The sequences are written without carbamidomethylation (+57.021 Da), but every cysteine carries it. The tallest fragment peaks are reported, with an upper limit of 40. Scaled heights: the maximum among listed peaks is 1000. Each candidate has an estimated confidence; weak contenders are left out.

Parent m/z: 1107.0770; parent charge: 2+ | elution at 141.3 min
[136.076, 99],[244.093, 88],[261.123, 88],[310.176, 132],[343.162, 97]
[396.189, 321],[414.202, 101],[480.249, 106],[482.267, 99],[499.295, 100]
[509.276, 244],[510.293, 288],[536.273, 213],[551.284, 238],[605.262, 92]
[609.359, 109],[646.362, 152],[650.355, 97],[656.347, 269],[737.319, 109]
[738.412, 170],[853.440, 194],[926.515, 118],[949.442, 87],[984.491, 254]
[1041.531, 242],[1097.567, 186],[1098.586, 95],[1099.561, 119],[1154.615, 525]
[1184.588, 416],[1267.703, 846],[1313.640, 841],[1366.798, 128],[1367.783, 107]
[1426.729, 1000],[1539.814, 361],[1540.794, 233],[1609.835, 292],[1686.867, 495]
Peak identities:
| m/z | ion |
|---|---|
| 310.18 | y2 +YK |
| 510.29 | y4 +TV |
| 609.36 | y5 +V |
| 738.41 | y6 +E |
| 853.44 | y7 +D |
| 984.49 | y8 +M |
| 1097.57 | y9 +L |
| 1184.59 | y10 +S |
| 1313.64 | y11 +E |
| 1426.73 | y12 +I |
| 1539.81 | y13 +L |
| 1686.87 | y14 +F |
| 244.09 | b3 +EGG |
| 414.20 | b5 +LG |
| 396.19 | b5-18 |
| 509.28 | b6-18 |
| 656.35 | b7-18 |
| 1098.59 | b11-18 |
| 136.08 | Y immonium |
Call: EGGLGLFLIESLMDEVTVYK
Confidence: 0.99
Chemical formula: C101H161N21O32S
Monoisotopic mass: 2212.1337 Da
Error: +2.6 ppm
Matched intensity: 58%
Bond coverage: 14 of 19
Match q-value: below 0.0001

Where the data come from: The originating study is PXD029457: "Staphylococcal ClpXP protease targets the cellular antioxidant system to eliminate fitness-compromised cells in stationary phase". Biological source: Staphylococcus aureus. enzyme=trypsin. The instrument used was Orbitrap Fusion Lumos.